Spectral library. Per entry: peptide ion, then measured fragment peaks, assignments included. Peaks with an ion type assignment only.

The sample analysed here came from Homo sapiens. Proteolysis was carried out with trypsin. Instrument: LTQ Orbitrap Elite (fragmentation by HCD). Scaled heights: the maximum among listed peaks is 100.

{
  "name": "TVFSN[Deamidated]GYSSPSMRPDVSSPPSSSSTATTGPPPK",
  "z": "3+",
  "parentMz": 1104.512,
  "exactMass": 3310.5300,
  "mz_values": [120.08,129.10,136.08,173.13,195.11,201.12,235.11,244.17,282.14,323.21,341.22,348.19,395.16,438.27,495.29,589.26,596.34,657.83,684.31,697.38,706.36,768.43,869.47,956.49,1043.53,1130.56,1175.56,1184.58,1185.08,1217.60,1228.11,1271.62,1314.66,1353.14,1381.65,1411.71,1415.63,1439.17,1482.68,1556.22,1900.84],
  "intensity_values": [27,3,3,57,2,44,8,10,3,6,25,10,3,34,19,4,9,13,3,9,100,3,6,7,9,7,3,29,46,9,19,30,29,9,23,26,3,15,20,11,7],
  "assignment": ["immonium F","y1-H2O","immonium Y","a2","int PP","b2","int FS","y2","int SPP","y3-H2O","y3","b3","int GYSS","y4","y5","b6-H2O","y6","y14^2","int PSMRPD","y7","y15^2","y8","y9","y10","y11","y12","y24-H2O^2","y24^2","y24^2+i","y13","y25^2","y26^2","y14","y27^2","y28^2","y15","b13","y29^2","y30^2","y31^2","b18"]
}
Posterior probability: 98%